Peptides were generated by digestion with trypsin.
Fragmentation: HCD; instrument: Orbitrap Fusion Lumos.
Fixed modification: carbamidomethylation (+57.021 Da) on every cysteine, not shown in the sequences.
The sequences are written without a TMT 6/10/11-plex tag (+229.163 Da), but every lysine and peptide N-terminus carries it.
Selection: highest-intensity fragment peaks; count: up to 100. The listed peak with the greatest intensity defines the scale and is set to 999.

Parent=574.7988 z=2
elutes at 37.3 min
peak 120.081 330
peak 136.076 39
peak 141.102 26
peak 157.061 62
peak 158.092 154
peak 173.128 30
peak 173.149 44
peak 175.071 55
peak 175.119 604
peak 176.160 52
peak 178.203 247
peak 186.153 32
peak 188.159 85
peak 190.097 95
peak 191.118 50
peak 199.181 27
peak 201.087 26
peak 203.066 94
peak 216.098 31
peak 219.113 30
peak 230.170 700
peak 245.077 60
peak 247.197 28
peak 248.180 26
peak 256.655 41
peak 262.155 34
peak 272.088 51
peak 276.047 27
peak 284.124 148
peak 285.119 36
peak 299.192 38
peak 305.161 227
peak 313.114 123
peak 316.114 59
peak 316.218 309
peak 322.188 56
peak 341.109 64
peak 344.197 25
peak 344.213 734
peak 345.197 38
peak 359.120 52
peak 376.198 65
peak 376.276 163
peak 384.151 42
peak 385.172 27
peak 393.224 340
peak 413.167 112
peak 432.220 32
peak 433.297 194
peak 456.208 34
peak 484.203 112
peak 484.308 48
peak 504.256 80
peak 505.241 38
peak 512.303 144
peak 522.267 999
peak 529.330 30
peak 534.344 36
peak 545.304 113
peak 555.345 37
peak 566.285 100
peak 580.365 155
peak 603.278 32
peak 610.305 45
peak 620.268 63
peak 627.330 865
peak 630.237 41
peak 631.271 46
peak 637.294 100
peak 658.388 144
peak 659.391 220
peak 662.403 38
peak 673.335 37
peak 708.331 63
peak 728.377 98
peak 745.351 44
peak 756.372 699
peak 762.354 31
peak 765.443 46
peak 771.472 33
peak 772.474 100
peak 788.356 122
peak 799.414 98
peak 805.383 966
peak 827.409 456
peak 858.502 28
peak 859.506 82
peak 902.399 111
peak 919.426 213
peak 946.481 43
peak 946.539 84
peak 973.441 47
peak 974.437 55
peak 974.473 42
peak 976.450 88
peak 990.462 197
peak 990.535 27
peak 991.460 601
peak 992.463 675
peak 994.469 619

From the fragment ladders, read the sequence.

A precursor at m/z 574.7988 with charge 2+ means a neutral mass of 1147.583 Da.

y-ion series, C-terminus onward, starting at 19.018 (water plus a proton):
y1 175.119: +156.101 = R
y2 322.188: +147.069 = F
y3 393.224: +71.036 = A
y4 522.267: +129.043 = E
y5 637.294: +115.027 = D
y6 708.331: +71.037 = A
y7 805.383: +97.052 = P
Interval from the last y ion to the full peptide (MH+): 343.21 = N with the terminal +229.16

The b series is read from the N-terminus and starts from a proton (1.007):
b1 344.213: +343.206 = N with the terminal +229.16
b3 512.303: +168.090 = a gap (could be A + P, in either order)
b4 627.330: +115.027 = D
b5 756.372: +129.042 = E
b6 827.409: +71.037 = A
b7 974.473: +147.064 = F
Taking water and the last b ion from MH+ leaves 156.11 = R

We match the spectrum to NPADEAFR, calculated mass 1147.582 Da.

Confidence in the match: 0.99
Annotation: immonium F = 120.081 | y1-NH3 = 158.092 | y1 = 175.119 | internal AF-CO = 191.118 | internal EA = 201.087 | internal AF = 219.113 | intact tag = 230.170 | internal DE = 245.077 | internal PAD = 284.124 | y2-NH3 = 305.161 | internal ADE = 316.114 | a1 = 316.218 | y2 = 322.188 | b1 = 344.213 | y3-NH3 = 376.198 | y3 = 393.224 | internal PADE = 413.167 | internal PADEA = 484.203 | a3 = 484.308 | y4-H2O = 504.256 | y4-NH3 = 505.241 | b3 = 512.303 | y4 = 522.267 | p-NH3++ = 566.285 | b4-NH3 = 610.305 | y5-NH3 = 620.268 | b4 = 627.330 | internal PADEAF = 631.271 | y5 = 637.294 | y6 = 708.331 | a5 = 728.377 | b5 = 756.372 | y7-NH3 = 788.356 | a6 = 799.414 | y7 = 805.383 | b6 = 827.409 | a7 = 946.481 | b7 = 974.473